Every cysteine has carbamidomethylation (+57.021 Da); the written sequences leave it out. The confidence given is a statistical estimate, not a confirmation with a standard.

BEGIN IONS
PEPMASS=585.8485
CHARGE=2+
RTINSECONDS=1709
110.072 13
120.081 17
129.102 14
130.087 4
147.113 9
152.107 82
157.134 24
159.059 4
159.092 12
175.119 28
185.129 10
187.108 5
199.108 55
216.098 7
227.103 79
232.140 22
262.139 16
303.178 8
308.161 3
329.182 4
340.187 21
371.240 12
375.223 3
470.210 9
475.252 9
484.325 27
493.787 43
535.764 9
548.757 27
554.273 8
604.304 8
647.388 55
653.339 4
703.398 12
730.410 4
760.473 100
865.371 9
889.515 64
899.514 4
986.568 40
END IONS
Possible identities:
- IAPELYLK[+68.0262]R, 99%
PTMs: crotonylation on K8; Chemical formula: C56H91N13O14; Monoisotopic mass: 1169.6808 Da; Precursor error: +1.4 ppm; Intensity explained: 63%; Bonds covered: 7 of 8; Precursor neutral mass: 1169.682 Da
Ions assigned: 157.134 -> a_2, 175.119 -> y_1, 185.129 -> b_2, 199.108 -> int(PE-CO), 227.103 -> int(PE), 340.187 -> int(PEL), 371.240 -> y_2, 484.325 -> y_3, 493.787 -> y_7++, 647.388 -> y_4, 760.473 -> y_5, 889.515 -> y_6, 986.568 -> y_7

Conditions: Sample: Escherichia coli. The sample: material: whole-cell protein; genotype: wild type; extract: crotonyl-lysine peptide enrichment. The proteins had been digested by trypsin. Mass spectrometer Q Exactive, fragmentation HCD.